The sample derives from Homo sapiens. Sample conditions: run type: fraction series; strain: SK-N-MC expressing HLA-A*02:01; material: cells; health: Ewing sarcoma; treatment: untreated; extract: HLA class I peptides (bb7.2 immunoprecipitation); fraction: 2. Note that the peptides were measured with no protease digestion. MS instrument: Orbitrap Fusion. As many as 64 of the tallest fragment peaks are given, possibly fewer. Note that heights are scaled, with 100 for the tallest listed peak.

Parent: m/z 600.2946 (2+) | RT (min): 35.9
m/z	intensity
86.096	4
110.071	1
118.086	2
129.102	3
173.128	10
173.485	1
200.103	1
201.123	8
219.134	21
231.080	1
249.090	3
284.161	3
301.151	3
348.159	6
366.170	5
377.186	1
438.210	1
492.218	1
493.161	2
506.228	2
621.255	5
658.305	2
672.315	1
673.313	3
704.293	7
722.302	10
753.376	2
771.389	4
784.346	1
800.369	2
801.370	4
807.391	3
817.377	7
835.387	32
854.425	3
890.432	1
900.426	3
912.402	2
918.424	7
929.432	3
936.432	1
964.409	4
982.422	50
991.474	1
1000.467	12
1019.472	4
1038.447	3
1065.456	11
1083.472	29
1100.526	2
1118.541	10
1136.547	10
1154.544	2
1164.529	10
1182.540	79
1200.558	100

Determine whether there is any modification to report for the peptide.
Nope.

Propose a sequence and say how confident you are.
- SLAQQYAHPNA (0.99)

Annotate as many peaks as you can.
86.10 (imm. L/I), 110.07 (imm. H), 173.13 (a2+), 201.12 (b2+), 301.15 (y3+), 438.21 (y4+), 492.22 (y5-NH3+), 672.32 (y6+), 800.37 (y7+)

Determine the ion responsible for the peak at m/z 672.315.
The peak at m/z 672.315 is the ion y6+, which here means the last 6 residues (YAHPNA), charge 1+.

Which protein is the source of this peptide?
Ataxin-2 (ATXN2, Q99700), residues 1128 to 1138.